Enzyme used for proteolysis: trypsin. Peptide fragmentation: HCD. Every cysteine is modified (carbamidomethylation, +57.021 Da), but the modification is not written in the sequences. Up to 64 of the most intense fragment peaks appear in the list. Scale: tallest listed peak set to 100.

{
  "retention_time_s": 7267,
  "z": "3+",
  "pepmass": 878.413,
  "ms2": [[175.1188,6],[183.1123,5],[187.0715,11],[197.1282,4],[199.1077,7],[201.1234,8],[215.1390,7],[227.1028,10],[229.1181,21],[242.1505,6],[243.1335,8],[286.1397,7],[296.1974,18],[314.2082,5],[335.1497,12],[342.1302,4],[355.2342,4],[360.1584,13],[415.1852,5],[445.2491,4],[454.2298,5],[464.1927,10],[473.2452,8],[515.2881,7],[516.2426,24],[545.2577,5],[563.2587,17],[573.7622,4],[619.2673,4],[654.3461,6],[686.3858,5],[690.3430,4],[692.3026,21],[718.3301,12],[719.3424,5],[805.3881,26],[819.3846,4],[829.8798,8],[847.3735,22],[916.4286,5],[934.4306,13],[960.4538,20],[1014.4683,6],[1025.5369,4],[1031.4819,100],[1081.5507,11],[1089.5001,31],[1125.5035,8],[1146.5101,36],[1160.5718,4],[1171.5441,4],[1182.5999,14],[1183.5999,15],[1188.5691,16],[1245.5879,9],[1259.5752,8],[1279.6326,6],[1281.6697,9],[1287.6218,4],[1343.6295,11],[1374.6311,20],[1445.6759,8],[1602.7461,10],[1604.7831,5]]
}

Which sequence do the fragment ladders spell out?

A precursor at m/z 878.413 with charge 3+ means a neutral mass of 2632.217 Da.

y fragments, read from the C-terminus, starting with one water and one proton (19.018):
y1 175.1188: +156.1010 = R
y2 335.1497: +160.0309 = C(+57.02)
y3 464.1927: +129.0430 = E
y4 563.2587: +99.0660 = V
y5 692.3026: +129.0439 = E
y6 805.3881: +113.0855 = L/I
y7 934.4306: +129.0425 = E
y8 1031.4819: +97.0513 = P
y9 1146.5101: +115.0282 = D
Spacing between the final y ion and MH+: 1486.71 = a stretch of undetermined residues

Here is the b series, read from the N-terminus and starting from a proton (1.007):
b(n) 619.2673: +618.2600 = a stretch of undetermined residues
b(n) 718.3301: +99.0628 = V
b(n) 847.3735: +129.0434 = E
b(n) 960.4538: +113.0803 = L/I
b(n) 1089.5001: +129.0463 = E
b(n) 1188.5691: +99.0690 = V
b(n) 1245.5879: +57.0188 = G
b(n) 1374.6311: +129.0432 = E
b(n) 1602.7461: +228.1150 = tentatively D + L/I, or E + V, order unknown

b 1374.6311 plus y 1146.5101 differs from the neutral mass plus two protons by 113.09 = L/I

From these steps alone: [618.2600]VELEVGELDPELEVECR. Mass does not tell L from I, so L stands for either.

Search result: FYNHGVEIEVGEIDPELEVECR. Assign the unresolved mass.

FYNHG weighs 618.255, for the gap of 618.2600.
Calculated mass 2632.212 Da; observed 2632.217 Da.

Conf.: very high, 99%
Assignments: 175.1188: y1, 187.0715: GE internal, 199.1077: PE-CO internal, 201.1234: VE-CO internal, 215.1390: EI-CO internal, 227.1028: PE internal, 229.1181: VE internal, 243.1335: EI internal, 286.1397: GVE internal, 335.1497: y2, 342.1302: DPE internal, 415.1852: b7-H2O++, 464.1927: y3, 516.2426: y8++, 545.2577: b9++, 563.2587: y4, 573.7622: y9++, 619.2673: b5, 692.3026: y5, 718.3301: b6, 805.3881: y6, 847.3735: b7, 934.4306: y7, 960.4538: b8, 1031.4819: y8, 1089.5001: b9, 1146.5101: y9, 1160.5718: a10, 1171.5441: b10-NH3, 1188.5691: b10, 1245.5879: b11, 1374.6311: b12, 1602.7461: b14